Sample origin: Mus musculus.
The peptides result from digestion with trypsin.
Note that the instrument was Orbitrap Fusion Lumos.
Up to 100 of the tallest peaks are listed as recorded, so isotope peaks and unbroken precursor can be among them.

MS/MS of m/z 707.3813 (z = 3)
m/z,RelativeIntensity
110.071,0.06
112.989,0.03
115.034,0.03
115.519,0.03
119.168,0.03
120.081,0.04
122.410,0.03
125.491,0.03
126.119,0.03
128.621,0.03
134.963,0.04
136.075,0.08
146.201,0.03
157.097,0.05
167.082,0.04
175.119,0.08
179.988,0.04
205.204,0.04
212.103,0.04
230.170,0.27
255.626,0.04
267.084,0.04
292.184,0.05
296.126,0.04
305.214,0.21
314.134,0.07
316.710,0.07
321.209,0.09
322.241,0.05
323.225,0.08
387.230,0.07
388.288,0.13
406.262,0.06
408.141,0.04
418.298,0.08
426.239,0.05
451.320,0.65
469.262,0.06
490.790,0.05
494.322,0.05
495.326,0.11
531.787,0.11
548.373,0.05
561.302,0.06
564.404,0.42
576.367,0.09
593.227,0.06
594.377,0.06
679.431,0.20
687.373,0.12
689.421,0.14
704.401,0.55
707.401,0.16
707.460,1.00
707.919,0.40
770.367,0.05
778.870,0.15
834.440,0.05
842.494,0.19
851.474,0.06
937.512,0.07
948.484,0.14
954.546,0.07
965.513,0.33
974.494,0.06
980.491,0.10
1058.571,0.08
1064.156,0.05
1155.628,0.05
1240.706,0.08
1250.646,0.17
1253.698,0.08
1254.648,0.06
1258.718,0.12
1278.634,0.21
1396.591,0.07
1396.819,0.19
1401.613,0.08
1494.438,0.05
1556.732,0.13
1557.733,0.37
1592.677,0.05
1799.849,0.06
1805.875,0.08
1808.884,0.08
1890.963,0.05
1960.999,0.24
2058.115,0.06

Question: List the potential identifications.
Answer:
  [+304.2071]-RQDFNPSEYDLK[+304.2071] | 0.99

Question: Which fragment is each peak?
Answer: 451.320 y1, 704.401 b3, 564.404 y2, 965.513 b5, 1278.634 b8, 305.214 cleaved tag, 679.431 y3, 842.494 y4, 1250.646 a8, 778.870 b10²⁺, 948.484 b5-NH3, 1556.732 b10, 687.373 b3-NH3, 531.787 b6²⁺, 136.075 Imm-Y, 1058.571 y6, 937.512 a5, 314.134 int(PSE), 851.474 b4, 426.239 b4²⁺, 1155.628 y7, 834.440 b4-NH3, 408.141 int(EYD), 120.081 Imm-F, 212.103 int(NP), 296.126 int(PSE-H2O), 126.119 reporter

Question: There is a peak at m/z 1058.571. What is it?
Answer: The signal at m/z 1058.571 is annotated y6: the last 6 residues (SEYDLK), charge 1+.

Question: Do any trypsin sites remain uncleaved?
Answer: 1; cleavage was missed after R1.